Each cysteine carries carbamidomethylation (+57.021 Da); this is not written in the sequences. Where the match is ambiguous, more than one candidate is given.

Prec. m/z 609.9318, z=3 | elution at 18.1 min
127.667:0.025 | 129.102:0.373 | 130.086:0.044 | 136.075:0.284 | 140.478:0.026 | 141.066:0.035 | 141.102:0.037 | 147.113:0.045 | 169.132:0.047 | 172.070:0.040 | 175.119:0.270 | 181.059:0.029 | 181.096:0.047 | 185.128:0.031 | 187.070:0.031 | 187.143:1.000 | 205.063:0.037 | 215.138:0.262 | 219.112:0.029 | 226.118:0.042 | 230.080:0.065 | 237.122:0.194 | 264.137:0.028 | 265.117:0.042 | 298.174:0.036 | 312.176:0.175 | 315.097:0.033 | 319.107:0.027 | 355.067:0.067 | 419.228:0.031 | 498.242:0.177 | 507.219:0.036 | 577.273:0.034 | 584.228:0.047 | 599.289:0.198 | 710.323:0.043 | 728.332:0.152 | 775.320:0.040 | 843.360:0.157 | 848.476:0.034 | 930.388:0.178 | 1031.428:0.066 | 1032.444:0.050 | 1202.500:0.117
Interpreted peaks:
175.12 → y1+
312.18 → y2+
498.24 → y4+
599.29 → y5+
728.33 → y6+
843.36 → y7+
930.39 → y8+
1031.43 → y9+
1202.50 → y11+
215.14 → b2+
710.32 → y6-H2O+
507.22 → y9-H2O++
298.17 → b3-H2O+
187.14 → a2+
172.07 → internal GN
187.07 → internal GE
205.06 → internal M[+15.9949]G
237.12 → internal TY-CO
265.12 → internal TY
319.11 → internal M[+15.9949]GN
136.08 → Imm-Y
Ranking:
1. TLTYM[+15.9949]GNTSDETGEHR (firm)
PTMs: oxidation on M5
Theoretical neutral mass: 1826.7741 Da
Error: -0.3 ppm
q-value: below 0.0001

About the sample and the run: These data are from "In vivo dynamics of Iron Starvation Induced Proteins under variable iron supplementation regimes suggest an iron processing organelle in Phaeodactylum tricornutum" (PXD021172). Sample from Phaeodactylum tricornutum. Sample details: material: cells. The sample was digested using trypsin. Acquisition instrument: Q Exactive Plus.